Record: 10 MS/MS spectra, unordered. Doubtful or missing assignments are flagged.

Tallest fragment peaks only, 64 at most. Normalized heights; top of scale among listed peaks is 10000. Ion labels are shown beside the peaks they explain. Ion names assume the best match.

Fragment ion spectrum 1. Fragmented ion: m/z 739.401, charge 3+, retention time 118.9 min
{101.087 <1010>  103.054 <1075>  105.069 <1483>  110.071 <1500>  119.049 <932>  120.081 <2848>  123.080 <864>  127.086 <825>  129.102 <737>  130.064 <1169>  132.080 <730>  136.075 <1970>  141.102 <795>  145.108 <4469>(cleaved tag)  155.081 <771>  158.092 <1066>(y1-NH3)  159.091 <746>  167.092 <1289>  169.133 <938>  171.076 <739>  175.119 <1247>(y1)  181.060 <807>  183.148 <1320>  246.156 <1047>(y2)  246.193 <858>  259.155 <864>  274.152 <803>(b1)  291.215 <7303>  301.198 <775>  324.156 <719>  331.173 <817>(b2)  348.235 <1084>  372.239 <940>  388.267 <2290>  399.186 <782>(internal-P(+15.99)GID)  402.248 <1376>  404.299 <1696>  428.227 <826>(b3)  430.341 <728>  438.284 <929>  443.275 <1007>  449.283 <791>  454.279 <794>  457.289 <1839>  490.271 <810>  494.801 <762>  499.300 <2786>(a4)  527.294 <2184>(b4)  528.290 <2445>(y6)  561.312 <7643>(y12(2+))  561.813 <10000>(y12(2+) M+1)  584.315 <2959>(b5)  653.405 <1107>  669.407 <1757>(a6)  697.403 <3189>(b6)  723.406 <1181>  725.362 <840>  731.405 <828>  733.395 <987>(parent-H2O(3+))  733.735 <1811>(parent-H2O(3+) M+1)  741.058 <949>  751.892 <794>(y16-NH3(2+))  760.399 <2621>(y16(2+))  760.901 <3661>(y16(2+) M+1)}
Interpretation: (+144.10)-EGPVGLP(+15.99)GIDGRP(+15.99)GPIGPAGAR
Confidence: less likely, 35%

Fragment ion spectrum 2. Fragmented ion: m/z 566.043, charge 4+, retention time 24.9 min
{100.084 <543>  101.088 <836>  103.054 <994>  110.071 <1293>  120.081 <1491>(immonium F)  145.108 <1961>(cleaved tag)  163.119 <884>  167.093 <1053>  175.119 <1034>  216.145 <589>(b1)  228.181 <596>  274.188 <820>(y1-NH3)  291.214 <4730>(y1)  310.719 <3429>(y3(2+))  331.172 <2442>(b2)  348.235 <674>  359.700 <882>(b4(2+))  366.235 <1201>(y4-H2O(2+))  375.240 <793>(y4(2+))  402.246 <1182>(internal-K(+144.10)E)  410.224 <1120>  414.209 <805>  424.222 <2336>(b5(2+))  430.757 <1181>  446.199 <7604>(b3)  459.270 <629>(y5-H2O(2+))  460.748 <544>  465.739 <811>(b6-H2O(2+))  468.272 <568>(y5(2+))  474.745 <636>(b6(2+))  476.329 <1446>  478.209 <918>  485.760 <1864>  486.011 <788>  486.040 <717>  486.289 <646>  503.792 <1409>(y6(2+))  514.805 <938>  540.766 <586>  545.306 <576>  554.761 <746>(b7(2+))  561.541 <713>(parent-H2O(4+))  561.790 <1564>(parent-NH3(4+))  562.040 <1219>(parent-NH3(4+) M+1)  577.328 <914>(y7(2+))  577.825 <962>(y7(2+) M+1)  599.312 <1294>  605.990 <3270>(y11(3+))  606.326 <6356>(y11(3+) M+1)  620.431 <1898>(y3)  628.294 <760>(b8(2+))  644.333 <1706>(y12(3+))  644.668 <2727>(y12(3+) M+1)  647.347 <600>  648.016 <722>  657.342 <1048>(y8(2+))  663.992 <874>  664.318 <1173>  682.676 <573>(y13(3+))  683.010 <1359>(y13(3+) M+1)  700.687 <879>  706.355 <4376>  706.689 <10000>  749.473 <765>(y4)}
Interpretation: (+144.10)-ADDK(+144.10)ETC(+57.02)FAE(+57.02)EGK(+144.10)K(+144.10)
Confidence: highly likely, 90%
Formula: C85[13C]12H157N23[15N]4O32S | Matched intensity: 60% | Residues whose order the peaks leave open: G12-K13

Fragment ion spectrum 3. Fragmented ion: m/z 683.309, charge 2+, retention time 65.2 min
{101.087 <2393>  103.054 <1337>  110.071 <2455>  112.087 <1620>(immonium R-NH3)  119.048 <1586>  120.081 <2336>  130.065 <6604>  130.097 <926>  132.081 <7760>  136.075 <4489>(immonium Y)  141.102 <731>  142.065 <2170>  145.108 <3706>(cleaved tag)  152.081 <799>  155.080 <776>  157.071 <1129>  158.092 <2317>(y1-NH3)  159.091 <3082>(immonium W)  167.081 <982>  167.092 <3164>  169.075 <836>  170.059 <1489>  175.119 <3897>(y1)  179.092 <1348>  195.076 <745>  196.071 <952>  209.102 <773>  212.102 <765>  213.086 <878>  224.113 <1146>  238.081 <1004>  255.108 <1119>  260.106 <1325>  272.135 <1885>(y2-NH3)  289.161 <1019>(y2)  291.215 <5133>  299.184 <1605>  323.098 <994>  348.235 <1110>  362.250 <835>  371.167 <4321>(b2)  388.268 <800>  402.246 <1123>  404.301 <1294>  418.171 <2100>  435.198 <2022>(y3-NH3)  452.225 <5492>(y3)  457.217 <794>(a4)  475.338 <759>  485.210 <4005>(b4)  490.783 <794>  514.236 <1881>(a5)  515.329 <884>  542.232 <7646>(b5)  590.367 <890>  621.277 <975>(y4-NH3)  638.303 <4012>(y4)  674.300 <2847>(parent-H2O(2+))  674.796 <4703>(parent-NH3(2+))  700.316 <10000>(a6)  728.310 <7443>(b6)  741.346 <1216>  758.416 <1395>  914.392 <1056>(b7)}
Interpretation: (+144.10)-ED(-18.01)GGGWWYNR
Confidence: about even, 50%
Other contenders: (+144.10)-E(-18.01)DGGGWWYNR (less likely, 35%)

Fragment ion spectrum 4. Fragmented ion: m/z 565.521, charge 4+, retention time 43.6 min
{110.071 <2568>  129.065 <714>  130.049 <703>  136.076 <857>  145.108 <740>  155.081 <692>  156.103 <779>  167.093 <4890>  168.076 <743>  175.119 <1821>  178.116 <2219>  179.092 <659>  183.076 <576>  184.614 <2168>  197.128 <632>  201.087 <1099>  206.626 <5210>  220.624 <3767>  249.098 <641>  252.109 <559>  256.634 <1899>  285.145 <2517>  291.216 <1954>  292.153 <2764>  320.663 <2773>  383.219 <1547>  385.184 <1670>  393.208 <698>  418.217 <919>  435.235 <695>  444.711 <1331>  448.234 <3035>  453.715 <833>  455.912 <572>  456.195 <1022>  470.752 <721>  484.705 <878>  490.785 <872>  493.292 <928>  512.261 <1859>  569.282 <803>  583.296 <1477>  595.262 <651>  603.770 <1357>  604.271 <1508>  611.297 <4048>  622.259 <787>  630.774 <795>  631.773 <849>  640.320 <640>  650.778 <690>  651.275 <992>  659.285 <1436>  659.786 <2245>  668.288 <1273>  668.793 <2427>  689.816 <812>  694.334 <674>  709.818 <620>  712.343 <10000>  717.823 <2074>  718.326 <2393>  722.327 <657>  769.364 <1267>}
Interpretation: unknown

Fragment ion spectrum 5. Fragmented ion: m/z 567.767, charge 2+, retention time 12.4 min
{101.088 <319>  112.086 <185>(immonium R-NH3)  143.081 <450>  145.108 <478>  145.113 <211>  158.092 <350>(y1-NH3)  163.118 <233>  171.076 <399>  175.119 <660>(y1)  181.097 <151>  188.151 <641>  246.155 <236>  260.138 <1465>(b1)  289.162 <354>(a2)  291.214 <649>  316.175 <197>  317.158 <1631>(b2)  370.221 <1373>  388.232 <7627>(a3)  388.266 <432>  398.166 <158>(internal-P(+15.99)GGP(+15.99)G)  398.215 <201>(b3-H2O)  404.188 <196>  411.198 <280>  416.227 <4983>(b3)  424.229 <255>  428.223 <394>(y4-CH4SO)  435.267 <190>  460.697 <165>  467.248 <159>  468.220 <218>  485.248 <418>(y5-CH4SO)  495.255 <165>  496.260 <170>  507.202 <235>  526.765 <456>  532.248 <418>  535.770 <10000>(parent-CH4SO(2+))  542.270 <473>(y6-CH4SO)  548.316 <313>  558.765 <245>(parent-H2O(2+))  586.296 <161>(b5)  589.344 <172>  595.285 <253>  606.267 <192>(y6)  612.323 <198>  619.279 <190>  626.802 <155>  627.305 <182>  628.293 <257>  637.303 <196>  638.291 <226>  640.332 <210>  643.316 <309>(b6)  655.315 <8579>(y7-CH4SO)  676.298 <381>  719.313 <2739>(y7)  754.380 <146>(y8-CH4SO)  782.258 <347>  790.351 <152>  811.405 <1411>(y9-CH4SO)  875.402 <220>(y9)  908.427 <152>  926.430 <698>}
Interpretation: (+144.10)-DGVP(+15.99)GGP(+15.99)GM(+15.99)R
Confidence: more likely than not, 70%

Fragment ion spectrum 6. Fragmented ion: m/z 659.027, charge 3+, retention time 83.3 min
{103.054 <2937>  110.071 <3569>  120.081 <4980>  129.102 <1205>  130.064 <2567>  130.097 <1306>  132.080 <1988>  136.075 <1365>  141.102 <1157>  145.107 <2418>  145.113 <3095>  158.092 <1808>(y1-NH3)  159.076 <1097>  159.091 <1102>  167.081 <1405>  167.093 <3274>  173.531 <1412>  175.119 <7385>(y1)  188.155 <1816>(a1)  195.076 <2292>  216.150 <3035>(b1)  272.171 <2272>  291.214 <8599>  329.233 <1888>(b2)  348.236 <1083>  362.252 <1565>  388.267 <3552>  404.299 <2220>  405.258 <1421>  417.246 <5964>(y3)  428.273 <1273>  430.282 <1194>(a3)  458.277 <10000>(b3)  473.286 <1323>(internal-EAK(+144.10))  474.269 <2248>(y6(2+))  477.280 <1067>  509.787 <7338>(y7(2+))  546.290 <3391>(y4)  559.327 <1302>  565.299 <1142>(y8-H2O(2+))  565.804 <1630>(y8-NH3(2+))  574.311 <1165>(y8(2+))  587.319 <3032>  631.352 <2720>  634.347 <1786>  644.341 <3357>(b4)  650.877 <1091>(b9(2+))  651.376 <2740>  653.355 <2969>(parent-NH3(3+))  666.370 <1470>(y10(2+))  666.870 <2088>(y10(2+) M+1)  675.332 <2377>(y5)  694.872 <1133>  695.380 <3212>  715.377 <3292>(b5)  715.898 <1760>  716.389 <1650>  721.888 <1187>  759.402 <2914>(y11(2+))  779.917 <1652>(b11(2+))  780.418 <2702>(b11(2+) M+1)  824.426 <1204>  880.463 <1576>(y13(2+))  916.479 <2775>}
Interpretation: (+144.10)-ALEE(+57.02)ALEAK(+144.10)EELER
Confidence: more likely than not, 75%

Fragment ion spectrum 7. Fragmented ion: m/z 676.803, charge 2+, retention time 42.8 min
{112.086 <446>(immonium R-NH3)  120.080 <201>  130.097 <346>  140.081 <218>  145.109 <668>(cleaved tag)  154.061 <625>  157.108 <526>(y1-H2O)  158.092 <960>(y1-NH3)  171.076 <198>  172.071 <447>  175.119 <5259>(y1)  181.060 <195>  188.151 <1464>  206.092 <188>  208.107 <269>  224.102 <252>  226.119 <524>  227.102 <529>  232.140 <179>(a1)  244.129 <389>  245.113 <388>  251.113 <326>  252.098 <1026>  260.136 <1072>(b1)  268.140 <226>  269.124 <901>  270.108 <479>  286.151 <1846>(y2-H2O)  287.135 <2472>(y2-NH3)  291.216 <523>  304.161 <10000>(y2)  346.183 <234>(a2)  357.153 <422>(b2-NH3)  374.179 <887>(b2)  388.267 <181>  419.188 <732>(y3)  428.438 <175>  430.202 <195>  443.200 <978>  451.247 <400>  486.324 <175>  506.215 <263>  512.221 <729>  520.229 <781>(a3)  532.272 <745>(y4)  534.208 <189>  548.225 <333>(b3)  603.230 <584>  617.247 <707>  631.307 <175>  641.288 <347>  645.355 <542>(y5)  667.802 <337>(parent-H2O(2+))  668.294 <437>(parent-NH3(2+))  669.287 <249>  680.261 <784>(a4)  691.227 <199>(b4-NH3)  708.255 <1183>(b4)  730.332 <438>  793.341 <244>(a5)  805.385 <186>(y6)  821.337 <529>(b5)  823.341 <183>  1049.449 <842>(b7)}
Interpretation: (+144.10)-DNC(+71.04)C(+57.02)ILDER
Confidence: highly likely, 90%
Formula: C50[13C]3H89N16[15N]O20S2 | Matched intensity: 68% | Residues whose order the peaks leave open: none

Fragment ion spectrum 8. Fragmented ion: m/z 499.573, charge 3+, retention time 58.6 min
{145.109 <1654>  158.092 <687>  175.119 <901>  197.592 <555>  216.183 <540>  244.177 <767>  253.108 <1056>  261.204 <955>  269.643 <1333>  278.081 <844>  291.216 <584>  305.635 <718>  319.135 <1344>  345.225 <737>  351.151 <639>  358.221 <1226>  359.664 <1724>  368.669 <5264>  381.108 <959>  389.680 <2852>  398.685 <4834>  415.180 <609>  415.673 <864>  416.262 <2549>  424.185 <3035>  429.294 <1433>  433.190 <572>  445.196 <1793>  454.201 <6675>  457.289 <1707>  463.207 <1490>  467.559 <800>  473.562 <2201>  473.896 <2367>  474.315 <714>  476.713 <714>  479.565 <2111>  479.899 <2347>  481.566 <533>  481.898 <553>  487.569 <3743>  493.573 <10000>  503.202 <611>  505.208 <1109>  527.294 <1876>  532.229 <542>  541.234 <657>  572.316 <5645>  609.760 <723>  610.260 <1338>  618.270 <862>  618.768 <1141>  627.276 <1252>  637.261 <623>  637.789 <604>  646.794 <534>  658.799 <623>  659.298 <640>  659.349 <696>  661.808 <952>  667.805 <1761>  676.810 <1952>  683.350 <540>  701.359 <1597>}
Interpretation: unassigned

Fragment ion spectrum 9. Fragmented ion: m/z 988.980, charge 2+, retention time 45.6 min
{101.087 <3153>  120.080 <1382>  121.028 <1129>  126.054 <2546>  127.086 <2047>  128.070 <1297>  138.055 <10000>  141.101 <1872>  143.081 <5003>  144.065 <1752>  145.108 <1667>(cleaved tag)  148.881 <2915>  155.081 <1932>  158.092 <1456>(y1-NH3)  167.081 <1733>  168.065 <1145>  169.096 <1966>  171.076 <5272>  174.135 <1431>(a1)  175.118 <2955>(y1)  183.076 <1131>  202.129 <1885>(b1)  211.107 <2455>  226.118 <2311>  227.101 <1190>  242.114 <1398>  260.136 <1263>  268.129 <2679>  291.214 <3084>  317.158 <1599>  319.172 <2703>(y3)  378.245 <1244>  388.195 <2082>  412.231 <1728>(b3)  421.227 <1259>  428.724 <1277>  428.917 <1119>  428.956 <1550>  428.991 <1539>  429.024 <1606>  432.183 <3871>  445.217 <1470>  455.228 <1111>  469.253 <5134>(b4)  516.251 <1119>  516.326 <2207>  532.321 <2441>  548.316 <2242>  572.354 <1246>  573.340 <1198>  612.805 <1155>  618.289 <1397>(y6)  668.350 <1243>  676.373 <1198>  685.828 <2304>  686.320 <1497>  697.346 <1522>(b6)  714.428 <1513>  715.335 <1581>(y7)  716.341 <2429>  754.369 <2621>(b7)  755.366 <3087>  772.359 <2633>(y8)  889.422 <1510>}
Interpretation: (+144.10)-GPP(+15.99)GPMGPP(+15.99)GLAGPP(+15.99)GESGR
Confidence: more likely than not, 65%

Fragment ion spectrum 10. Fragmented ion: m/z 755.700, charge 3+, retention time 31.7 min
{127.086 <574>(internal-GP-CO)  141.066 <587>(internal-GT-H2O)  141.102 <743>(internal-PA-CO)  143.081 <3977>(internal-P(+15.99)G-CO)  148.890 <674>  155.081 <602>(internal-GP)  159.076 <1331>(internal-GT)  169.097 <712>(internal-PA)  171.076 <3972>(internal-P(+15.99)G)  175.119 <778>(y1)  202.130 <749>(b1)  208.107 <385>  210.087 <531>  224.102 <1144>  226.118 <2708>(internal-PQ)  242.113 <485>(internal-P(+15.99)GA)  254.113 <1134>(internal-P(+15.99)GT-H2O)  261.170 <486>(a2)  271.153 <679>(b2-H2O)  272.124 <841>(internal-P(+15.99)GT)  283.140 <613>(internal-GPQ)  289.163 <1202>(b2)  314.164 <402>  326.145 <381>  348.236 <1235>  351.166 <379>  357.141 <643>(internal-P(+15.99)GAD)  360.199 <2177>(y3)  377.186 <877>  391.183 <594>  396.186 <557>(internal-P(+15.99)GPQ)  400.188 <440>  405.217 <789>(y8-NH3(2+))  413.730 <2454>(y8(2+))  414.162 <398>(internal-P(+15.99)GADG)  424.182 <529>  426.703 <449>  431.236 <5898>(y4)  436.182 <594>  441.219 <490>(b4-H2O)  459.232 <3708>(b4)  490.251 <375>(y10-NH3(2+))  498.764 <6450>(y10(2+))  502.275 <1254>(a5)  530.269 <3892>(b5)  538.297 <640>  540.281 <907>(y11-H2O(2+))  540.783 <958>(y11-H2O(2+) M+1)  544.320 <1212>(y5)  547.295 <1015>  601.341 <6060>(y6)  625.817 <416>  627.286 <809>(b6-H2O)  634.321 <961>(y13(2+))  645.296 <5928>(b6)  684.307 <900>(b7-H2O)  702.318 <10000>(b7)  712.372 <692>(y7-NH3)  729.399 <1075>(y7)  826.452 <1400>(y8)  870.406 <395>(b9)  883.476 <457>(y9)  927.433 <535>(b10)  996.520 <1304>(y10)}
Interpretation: (+144.10)-GSP(+15.99)GADGPAGAP(+15.99)GTP(+15.99)GPQGIAGQR
Confidence: more likely than not, 75%

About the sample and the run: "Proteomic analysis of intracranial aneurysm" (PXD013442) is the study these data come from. The origin of the sample is Homo sapiens. Pooled tissue disrupted in liquid nitrogen, lysed in 0.5% SDS/100 mM TEAB, BCA assay; serum pooled and depleted with MARS-14 column; iTRAQ labelling; LC-MS/MS on LTQ Orbitrap. Conditions of this sample: material: brain vessel tissue; groups in itraq mix: control and three intracranial aneurysm subgroups (pooled). The enzyme used for digestion was trypsin. Instrument: LTQ Orbitrap (fragmentation by HCD).